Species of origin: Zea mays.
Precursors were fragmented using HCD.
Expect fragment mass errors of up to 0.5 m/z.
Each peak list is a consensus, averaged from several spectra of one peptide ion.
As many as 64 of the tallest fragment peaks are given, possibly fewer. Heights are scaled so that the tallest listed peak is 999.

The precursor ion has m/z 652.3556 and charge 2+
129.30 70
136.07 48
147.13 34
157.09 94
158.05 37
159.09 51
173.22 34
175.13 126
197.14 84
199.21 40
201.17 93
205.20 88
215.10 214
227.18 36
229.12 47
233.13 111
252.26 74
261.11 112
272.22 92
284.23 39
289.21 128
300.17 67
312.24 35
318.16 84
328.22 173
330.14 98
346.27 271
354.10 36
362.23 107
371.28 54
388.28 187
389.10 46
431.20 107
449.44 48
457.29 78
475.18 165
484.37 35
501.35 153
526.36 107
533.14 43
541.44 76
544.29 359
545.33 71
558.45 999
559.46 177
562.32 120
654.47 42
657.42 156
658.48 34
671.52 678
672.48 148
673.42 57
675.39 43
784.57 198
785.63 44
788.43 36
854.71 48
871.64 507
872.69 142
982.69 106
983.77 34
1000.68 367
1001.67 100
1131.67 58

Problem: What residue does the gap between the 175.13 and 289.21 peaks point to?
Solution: Gap of 114.08 observed, consistent with residue mass 114.04 for asparagine (N).

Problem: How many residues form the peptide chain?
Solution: A total of 12 residues.

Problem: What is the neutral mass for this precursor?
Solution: 1302.697 Da, from (m/z − 1.00728) × 2.

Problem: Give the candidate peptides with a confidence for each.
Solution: ATMESLIGLVNR, probability 99%

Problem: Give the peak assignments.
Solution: 558.45 y5 | 671.52 y6 | 871.64 y8 | 1000.68 y9 | 784.57 y7 | 388.28 y3 | 559.46 y5 13C | 501.35 y4 | 672.48 y6 13C | 872.69 y8 13C | 289.21 y2 | 175.13 y1 | 982.69 y9-H2O | 1001.67 y9 13C | 157.09 y1-H2O | 272.22 y2-NH3 | 541.44 y5-NH3 | 1131.67 y10 | 371.28 y3-NH3 | 389.10 y3 13C | 785.63 y7 13C | 654.47 y6-NH3 | 484.37 y4-NH3 | 983.77 y9-H2O 13C | 173.22 b2

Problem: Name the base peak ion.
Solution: m/z 558.45, ion y5, the last 5 residues (GLVNR), charge 1+.

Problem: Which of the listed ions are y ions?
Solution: y1, y2, y3, y4, y5, y6, y7, y8, y9 and y10.